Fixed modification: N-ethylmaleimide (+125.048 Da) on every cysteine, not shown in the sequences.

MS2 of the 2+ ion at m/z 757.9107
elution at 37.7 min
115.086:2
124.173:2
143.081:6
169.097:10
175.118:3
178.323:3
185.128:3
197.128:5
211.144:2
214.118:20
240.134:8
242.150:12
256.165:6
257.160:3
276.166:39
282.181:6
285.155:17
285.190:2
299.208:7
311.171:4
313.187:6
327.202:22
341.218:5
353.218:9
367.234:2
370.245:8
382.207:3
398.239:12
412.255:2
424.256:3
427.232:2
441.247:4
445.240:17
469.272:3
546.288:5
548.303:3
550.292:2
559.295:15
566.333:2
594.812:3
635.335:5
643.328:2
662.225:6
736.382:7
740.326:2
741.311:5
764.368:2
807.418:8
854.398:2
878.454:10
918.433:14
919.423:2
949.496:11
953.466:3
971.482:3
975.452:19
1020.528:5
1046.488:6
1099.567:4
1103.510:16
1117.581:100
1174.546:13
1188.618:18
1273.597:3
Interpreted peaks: 548.30 (y5), 635.34 (y6), 736.38 (y7), 807.42 (y8), 878.45 (y9), 949.50 (y10), 1020.53 (y11), 1117.58 (y12), 559.30 (y12^2), 1188.62 (y13), 594.81 (y13^2), 143.08 (b2), 214.12 (b3), 327.20 (b4), 398.24 (b5), 566.33 (b7), 1099.57 (y12-H2O), 550.29 (y12-H2O^2), 115.09 (a2), 299.21 (a4), 370.25 (a5), 169.10 (int AP), 185.13 (int AL), 240.13 (int APA), 256.17 (int AAL), 282.18 (int LAP), 285.16 (int AAAA), 311.17 (int APAA), 353.22 (int ALAP), 382.21 (int PAAAA)
First choice: AAALAPAAAATSSNTVK
Chance of being right: 0.99
Explained intensity: 61% | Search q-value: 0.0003 | Order not fixed by the main ion series: S13-K17

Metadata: Species in the dataset: Yarrowia lipolytica and Rhodotorula toruloides. The sample: strain: IFO0880; material: cells; method: label-free data-dependent acquisition, Orbitrap Fusion Lumos. Enzymatic digestion was performed using trypsin. How were the ions fragmented? By HCD.